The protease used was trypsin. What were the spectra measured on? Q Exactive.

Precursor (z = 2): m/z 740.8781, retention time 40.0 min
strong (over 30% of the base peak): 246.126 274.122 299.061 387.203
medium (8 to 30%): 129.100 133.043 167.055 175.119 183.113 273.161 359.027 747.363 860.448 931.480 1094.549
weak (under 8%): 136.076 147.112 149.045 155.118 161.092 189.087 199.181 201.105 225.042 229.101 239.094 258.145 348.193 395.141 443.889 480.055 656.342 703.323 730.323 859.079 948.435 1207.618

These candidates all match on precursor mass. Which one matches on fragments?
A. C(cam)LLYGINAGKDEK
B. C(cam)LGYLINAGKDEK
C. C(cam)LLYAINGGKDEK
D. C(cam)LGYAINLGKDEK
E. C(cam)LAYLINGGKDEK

The answer is C. The b and y ion matches total 6 for A, 3 for B, 8 for C, 3 for D and 5 for E.

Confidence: almost certain
Fragment matches: 147.112 [y1], 747.363 [y7], 860.448 [y8], 931.480 [y9], 1094.549 [y10], 1207.618 [y11], 274.122 [b2], 387.203 [b3], 258.145 [y2-H2O], 730.323 [y7-NH3], 133.043 [a1], 246.126 [a2], 348.193 [int(LYA)], 136.076 [immonium Y]